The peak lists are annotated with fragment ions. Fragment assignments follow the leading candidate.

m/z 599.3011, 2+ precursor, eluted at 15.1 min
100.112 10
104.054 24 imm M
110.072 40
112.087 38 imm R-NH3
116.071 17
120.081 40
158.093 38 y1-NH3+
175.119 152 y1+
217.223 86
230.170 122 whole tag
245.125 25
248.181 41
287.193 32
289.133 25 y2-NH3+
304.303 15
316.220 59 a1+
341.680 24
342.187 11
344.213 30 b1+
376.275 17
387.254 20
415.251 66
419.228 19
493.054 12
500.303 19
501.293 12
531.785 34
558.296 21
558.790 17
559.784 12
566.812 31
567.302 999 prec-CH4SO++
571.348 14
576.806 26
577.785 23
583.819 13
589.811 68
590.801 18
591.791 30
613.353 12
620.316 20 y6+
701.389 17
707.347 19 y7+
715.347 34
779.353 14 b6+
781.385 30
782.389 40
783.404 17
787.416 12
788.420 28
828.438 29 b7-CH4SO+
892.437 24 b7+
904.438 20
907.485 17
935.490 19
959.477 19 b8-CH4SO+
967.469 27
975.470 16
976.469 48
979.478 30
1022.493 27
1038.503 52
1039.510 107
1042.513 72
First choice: (+229.16)-NM(+15.99)SSGGLMR
Probability correct: 0.90
Precursor mass error: +2.7 ppm; Explained intensity: 53%; Bonds covered: 6 of 8; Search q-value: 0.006; Species: Rattus norvegicus; Neutral mass: 1196.588 Da

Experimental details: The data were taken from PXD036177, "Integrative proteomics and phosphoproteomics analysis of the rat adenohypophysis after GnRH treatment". This sample is of Rattus norvegicus origin. The study asks how gonadotropin-releasing hormone (GnRH) stimulation changes protein abundance and protein phosphorylation in the rat adenohypophysis, in relation to FSH synthesis and secretion. Male rats received a GnRH analog (gonadorelin) or served as negative controls, three pooled replicates per group. Samples were TMT-labelled, combined, fractionated by high-pH HPLC and analysed for the proteome and an IMAC-enriched phosphoproteome. Conditions of this sample: material: adenohypophysis; multiplexed conditions: negative control and GnRH (gonadorelin) treated. Protein cleavage by trypsin. Data were collected with HCD fragmentation on Q Exactive HF.